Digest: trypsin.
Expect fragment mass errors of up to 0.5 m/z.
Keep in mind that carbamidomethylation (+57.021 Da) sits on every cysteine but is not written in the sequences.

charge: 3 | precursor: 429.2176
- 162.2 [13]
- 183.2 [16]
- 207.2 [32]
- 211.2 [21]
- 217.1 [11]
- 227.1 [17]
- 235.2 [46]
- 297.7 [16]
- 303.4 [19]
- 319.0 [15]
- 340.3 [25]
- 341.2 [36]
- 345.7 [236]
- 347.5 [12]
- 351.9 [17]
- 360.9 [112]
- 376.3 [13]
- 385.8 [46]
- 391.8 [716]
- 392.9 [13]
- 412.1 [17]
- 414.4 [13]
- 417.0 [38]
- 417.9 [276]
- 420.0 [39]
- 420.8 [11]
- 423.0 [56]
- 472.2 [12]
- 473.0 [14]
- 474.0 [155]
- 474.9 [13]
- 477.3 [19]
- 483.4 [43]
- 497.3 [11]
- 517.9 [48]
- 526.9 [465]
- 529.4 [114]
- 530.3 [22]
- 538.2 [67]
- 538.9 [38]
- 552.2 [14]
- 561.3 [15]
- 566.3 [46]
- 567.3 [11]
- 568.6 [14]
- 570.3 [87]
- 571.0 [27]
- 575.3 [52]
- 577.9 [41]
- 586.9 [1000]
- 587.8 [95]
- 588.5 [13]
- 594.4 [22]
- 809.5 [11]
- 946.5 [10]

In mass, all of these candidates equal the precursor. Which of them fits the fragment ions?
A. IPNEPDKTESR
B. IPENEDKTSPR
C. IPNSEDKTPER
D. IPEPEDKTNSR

Answer: D
b and y ions matched: 4 for A, 9 for B, 5 for C and 12 for D.

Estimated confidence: 99%
Assigned peaks:
- 586.9: y10++
- 391.8: y10+++
- 474.0: y8++
- 529.4: y9-H2O++
- 360.9: y6++
- 538.2: y9++
- 566.3: b5
- 577.9: y10-H2O++
- 341.2: b6++
- 340.3: b3
- 211.2: b2
- 567.3: b5 isotope